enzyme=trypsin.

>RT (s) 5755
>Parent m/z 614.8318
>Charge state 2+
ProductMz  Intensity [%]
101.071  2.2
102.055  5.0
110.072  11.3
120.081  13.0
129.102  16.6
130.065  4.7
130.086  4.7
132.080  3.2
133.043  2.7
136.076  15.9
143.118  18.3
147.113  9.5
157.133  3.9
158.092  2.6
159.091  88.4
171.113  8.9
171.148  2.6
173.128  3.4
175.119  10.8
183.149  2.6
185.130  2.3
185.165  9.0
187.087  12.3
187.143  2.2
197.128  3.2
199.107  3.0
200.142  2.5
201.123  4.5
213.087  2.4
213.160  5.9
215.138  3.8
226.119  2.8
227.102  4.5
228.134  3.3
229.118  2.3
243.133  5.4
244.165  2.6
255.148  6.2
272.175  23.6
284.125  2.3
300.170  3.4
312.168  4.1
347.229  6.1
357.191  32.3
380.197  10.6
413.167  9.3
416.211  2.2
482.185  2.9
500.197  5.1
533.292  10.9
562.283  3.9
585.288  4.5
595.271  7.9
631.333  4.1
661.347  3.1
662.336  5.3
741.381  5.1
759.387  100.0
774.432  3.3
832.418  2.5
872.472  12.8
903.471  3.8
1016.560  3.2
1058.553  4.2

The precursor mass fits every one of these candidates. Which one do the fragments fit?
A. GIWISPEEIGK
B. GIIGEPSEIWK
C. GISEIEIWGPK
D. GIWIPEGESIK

Choose D, GIWIPEGESIK. Matched b and y ions by option: 7 for A, 3 for B, 4 for C and 10 for D.

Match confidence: 99%
Marked peaks: y1 (147.113), y3 (347.229), y5 (533.292), y6 (662.336), y7 (759.387), y7 2+ (380.197), y8 (872.472), y9 (1058.553), b2 (171.113), b3 (357.191), y1-H2O (129.102), y1-NH3 (130.086), y7-H2O (741.381), a2 (143.118), int. SI-CO (173.128), int. PE-CO (199.107), int. SI (201.123), int. PE (227.102), int. IW-CO (272.175), int. PEG (284.125), int. IW (300.170), int. PEGE (413.167), int. PEGES (500.197), imm(E) (102.055), imm(W) (159.091)